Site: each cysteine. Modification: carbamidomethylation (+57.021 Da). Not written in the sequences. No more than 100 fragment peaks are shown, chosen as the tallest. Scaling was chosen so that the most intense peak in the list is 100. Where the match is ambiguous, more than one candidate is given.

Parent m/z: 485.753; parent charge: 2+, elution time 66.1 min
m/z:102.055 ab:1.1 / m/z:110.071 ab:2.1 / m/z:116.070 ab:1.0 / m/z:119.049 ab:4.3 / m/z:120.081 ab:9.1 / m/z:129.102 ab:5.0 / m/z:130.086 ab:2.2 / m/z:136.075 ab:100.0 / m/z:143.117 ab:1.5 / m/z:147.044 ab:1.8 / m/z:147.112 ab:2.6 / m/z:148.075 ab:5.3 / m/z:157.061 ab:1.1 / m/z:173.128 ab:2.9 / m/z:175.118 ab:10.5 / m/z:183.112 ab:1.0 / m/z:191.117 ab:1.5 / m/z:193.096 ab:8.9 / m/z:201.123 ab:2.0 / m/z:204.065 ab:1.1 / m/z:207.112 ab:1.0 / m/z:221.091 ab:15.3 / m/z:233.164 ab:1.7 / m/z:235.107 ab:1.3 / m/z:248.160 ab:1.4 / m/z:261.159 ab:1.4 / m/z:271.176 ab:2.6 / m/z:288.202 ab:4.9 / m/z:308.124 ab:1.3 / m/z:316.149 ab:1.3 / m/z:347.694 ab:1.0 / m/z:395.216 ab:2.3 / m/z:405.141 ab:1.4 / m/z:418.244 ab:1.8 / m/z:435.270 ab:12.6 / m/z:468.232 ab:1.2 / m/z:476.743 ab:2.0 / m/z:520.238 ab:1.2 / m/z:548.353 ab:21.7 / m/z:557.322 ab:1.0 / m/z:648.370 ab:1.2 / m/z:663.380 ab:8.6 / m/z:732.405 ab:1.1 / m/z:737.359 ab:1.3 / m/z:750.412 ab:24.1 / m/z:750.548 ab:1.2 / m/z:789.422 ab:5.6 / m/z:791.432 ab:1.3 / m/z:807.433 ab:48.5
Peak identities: {"120.081": "imm(F)", "136.075": "imm(Y)", "175.118": "y1", "193.096": "a2", "221.091": "b2", "233.164": "internal-LF-CO", "261.159": "internal-LF", "271.176": "y2-NH3", "288.202": "y2", "308.124": "b3", "316.149": "internal-SDL", "395.216": "y7-H2O^2", "405.141": "b4-H2O", "418.244": "y3-NH3", "435.270": "y3", "476.743": "prec-H2O^2", "548.353": "y4", "663.380": "y5", "732.405": "y6-H2O", "750.412": "y6", "789.422": "y7-H2O", "807.433": "y7"}
First choice: YGSDLFIR
Conf.: 0.99
Mods: none; Monoisotopic mass: 969.4920 Da; Share of listed intensity explained: 85%; Residues the ladder does not order: none

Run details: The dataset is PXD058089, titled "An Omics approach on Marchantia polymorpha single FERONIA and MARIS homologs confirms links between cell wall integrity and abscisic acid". Species: Marchantia polymorpha. Sample conditions: run type: fraction series; material: thallus with rhizoids; pooled conditions: Tak-1, Tak-2, Mpfer-1, Mpmri-1; extract: strong cation exchange fractionation; fraction: SCX fraction 7. Proteins were proteolysed with trypsin. Which instrument and fragmentation? Q Exactive Plus and HCD.